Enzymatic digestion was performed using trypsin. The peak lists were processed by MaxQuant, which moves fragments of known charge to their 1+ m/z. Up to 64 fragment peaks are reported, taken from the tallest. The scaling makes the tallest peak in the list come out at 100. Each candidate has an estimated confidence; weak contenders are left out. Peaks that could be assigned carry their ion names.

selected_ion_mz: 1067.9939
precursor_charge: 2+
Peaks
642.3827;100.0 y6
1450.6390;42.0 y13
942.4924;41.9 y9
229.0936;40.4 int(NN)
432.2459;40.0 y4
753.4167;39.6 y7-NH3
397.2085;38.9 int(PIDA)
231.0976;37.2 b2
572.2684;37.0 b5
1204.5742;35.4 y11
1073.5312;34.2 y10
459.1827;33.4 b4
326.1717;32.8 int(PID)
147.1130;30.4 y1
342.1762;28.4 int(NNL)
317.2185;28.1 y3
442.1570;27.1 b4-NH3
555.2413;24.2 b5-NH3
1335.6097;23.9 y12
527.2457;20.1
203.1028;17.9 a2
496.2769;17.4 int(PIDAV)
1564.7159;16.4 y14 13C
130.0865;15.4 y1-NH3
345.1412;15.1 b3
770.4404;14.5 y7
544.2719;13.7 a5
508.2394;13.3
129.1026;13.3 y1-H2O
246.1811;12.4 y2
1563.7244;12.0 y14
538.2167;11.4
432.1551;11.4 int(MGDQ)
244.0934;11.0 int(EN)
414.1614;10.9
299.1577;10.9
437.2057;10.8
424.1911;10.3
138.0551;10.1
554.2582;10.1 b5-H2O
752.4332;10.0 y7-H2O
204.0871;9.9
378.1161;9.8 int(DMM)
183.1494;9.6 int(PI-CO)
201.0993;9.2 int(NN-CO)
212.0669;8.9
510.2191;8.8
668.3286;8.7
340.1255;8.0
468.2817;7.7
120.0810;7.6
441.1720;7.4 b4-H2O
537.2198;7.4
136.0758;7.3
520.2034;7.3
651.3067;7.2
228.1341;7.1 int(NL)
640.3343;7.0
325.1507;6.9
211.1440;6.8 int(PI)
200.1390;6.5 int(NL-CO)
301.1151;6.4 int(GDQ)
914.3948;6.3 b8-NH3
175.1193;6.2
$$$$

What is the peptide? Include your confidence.
TENNLLDMMMGDQPIDAVK, very strong

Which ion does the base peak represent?
m/z: 642.3827 | Ion: y6 | Description: the last 6 residues (PIDAVK), charge 1+

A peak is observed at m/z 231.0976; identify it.
Ion: b2. m/z: 231.0976. Corresponds to the first 2 residues (TE), charge 1+.

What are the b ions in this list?
b2, b3, b4 and b5.